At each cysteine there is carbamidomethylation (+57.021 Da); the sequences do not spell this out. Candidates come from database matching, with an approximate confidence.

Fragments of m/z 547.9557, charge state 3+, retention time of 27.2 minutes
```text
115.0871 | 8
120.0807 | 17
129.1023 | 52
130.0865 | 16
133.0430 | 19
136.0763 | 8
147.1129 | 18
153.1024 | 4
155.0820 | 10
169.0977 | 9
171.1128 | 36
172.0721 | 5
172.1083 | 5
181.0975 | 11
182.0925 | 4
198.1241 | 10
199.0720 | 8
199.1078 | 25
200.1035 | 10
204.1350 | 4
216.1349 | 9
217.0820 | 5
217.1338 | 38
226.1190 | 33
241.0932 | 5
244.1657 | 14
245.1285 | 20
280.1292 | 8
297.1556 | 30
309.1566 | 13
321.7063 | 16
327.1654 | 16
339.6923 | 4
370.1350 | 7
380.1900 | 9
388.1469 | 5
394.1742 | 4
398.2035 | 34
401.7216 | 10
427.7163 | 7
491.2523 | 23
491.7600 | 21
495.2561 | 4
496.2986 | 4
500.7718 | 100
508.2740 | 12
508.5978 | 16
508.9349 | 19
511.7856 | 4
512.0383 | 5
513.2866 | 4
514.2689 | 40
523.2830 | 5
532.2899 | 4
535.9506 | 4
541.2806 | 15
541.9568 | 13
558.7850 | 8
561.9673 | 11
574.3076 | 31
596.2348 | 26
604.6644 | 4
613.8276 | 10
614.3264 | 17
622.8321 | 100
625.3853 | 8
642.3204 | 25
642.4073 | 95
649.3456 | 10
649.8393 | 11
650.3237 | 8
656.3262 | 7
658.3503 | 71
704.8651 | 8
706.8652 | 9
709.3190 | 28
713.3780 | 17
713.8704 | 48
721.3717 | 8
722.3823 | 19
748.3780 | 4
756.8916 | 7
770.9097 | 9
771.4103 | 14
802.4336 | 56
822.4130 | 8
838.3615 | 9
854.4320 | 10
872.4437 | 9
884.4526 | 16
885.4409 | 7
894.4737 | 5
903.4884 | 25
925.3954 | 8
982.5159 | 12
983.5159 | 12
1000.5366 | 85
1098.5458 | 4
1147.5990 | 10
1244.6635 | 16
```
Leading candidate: TPQAPFPTCPNRKK
Probability: 99%
Lower-ranked matches: none close
Modified residues: only the fixed ones
Chemical formula: C72H116N22O20S
Calculated mass: 1640.8457 Da
Precursor error: -0.3 ppm
Share of listed intensity explained: 73%
Bond coverage: 10 of 13
Source protein: Zinc finger and BTB domain-containing protein 21 (ZBTB21, Q9ULJ3)
Location: 121-134
Precursor neutral mass: 1640.845 Da
Fragment ions: immonium F 120.0807, y1-H2O 129.1023, y1-NH3 130.0865, immonium C(cam) 133.0430, y1 147.1129, internal AP 169.0977, a2 171.1128, internal QA-CO 172.1083, b2-H2O 181.0975, internal PQ-CO 198.1241, b2 199.1078, internal QA 200.1035, internal PF-CO 217.1338, internal PQ 226.1190, internal PF 245.1285, internal PQA 297.1556, b3-H2O 309.1566, y5++ 321.7063, b3 327.1654, b4-H2O 380.1900, b4 398.2035, y6++ 401.7216, b5 495.2561, internal PNRK 496.2986, y8++ 500.7718, internal PQAPF 541.2806, parent-H2O+++ 541.9568, y9++ 574.3076, y10-H2O++ 613.8276, a6 614.3264, y10++ 622.8321, b6 642.3204, y5 642.4073, y11-H2O++ 649.3456, y11-NH3++ 649.8393, y11++ 658.3503, y12-H2O++ 713.3780, y12-NH3++ 713.8704, b7-H2O 721.3717, y12++ 722.3823, b13++ 748.3780, y13++ 770.9097, y13++ 13C 771.4103, y6 802.4336, b8-H2O 822.4130, y7 903.4884, y8-NH3 983.5159, y8 1000.5366, y9 1147.5990, y10 1244.6635

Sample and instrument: This sample is of Homo sapiens origin. Sample conditions: strain: U2OS; treatment: hydroxyurea; time: 24 h; extract: His10-SUMO-2 conjugate purification (denaturing). The peptides come from proteins digested with trypsin. The peptide ions were fragmented by HCD.